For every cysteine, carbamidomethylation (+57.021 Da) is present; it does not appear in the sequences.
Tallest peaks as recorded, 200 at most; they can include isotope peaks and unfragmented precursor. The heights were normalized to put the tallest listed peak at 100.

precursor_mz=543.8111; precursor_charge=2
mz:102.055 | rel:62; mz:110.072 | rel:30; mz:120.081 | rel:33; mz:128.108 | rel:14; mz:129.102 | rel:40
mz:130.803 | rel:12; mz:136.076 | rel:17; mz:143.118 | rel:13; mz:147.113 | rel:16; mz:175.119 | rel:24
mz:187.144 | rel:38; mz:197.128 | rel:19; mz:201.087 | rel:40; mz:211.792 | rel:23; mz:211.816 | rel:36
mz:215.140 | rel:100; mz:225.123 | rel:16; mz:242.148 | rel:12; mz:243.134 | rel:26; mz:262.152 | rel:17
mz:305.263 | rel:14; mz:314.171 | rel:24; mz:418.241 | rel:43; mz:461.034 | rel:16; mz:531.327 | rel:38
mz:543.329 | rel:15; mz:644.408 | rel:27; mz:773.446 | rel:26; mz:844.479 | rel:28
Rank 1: ELAELLGVSR
Probability correct: 0.99
Other candidates: none
Modified residues: none | Formula: C47H83N13O16 | Theoretical neutral mass: 1085.6081 Da | Precursor mass error: -0.4 ppm | Explained intensity: 58% | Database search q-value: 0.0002 | Observed mass: 1085.608 Da
Ion assignments:
m/z 102.055: a1+
m/z 175.119: y1+
m/z 201.087: AE internal
m/z 215.140: a2+
m/z 225.123: b2-H2O+
m/z 243.134: b2+
m/z 262.152: y2+
m/z 314.171: b3+
m/z 418.241: y4+
m/z 531.327: y5+
m/z 644.408: y6+
m/z 773.446: y7+
m/z 844.479: y8+

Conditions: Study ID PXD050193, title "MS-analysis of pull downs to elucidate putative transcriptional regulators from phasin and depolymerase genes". The sample was prepared from Cupriavidus necator H16. Experimental condition: strain: Re2058/pCB113 (derived from H16); material: promoter pull-down eluate from crude protein extract; medium: mineral salts medium with canola oil and urea; treatment: promoter DNA pull-down. Digestion was done with trypsin. Instrument of acquisition: Q Exactive HF. Fragments with a clear isotope pattern were recalculated as singly charged ions.